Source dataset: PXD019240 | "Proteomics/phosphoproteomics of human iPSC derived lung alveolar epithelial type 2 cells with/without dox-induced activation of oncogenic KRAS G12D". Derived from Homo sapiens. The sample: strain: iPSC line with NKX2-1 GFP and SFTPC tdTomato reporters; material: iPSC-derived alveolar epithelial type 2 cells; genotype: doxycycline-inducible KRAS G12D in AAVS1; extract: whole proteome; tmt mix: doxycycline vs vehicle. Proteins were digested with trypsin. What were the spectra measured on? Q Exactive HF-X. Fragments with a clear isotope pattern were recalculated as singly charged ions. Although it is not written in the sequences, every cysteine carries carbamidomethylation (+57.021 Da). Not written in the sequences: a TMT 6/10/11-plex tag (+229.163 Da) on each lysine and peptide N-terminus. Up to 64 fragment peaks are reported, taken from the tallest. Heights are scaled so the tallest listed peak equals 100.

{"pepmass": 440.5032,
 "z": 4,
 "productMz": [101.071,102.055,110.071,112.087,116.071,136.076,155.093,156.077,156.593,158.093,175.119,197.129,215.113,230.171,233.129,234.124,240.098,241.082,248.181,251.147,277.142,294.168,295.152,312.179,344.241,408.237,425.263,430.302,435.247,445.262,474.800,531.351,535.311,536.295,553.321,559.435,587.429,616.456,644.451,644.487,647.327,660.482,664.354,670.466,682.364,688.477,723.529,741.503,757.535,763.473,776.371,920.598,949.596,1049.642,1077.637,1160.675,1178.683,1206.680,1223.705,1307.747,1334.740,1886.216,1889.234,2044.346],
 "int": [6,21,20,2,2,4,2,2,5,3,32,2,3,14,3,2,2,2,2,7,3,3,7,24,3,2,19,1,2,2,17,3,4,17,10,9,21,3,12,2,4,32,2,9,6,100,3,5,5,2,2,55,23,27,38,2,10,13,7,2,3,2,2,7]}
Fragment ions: 101.071 immonium Q; 102.055 immonium E; 110.071 immonium H; 112.087 immonium R-17; 136.076 immonium Y; 156.593 y2^2; 158.093 y1-17; 175.119 y1; 230.171 tag ion; 294.168 y2-18; 295.152 y2-17; 312.179 y2; 408.237 y3-17; 425.263 y3; 474.800 b4^2; 535.311 y4-18; 536.295 y4-17; 553.321 y4; 559.435 a1; 587.429 b1; 660.482 a2; 664.354 y5-18; 670.466 b2-18; 682.364 y5; 688.477 b2; 757.535 a3; 1049.642 a5; 1077.637 b5; 1178.683 a6; 1206.680 b6; 1334.740 b7
Possible peptides: {"KTPYEEQLHR": "99%"}
Modified residues: only the fixed ones | Formula: C73[13C]8H129N19[15N]2O22 | Calculated mass: 1757.9830 Da | Mass error: +0.4 ppm | Matched intensity: 73% | Protein: Paired amphipathic helix protein Sin3b (SIN3B, O75182) | Position in protein: 477-486 | Observed mass: 1757.984 Da